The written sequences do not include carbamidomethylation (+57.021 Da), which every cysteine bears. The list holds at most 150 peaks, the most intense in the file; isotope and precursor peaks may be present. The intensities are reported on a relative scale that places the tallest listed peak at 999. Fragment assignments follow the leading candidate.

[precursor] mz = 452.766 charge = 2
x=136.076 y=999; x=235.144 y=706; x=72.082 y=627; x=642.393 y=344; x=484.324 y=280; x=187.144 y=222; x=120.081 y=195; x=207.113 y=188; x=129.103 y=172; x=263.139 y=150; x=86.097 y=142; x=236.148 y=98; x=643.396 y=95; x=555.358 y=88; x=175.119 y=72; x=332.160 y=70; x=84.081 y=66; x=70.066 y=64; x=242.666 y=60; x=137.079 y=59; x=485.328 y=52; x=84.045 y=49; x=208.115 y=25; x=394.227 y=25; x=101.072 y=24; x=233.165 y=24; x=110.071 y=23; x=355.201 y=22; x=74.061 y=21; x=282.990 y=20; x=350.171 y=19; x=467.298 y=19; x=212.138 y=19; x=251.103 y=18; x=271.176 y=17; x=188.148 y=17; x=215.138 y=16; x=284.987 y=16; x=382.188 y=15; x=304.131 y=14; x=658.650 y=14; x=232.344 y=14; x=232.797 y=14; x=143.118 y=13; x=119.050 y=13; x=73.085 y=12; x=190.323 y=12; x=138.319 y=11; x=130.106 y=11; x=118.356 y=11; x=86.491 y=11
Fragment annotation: 175.119 = y1 +R | 484.324 = y4 +PVI | 242.666 = y4^2 | 555.358 = y5 +A | 642.393 = y6 +S | 263.139 = b2 +VY | 350.171 = b3 +S | 271.176 = y2-NH3 | 467.298 = y4-NH3 | 394.227 = y7-H2O^2 | 332.160 = b3-H2O | 235.144 = a2 | 251.103 = YS internal | 70.066 = imm P | 72.082 = imm V | 86.097 = imm L/I | 136.076 = imm Y | 73.085 = imm V+i | 137.079 = imm Y+i | 236.148 = a2+i | 485.328 = y4+i | 643.396 = y6+i
Rank 1: VYSAPVIR
Reliability: very likely
Modifications: none | Formula: C42H69N11O11 | Calculated monoisotopic mass: 903.5178 Da | Bond coverage: 4 of 7 | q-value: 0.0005 | Protein: Protein translocase subunit SecD (secD, O26074) | Protein positions: 293-300 | Organism: Helicobacter pylori | Neutral mass: 903.517 Da | Stretches of unproven order: V1-Y2, P5-I7

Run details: Sample details: organism: Helicobacter pylori. The digesting enzyme was trypsin.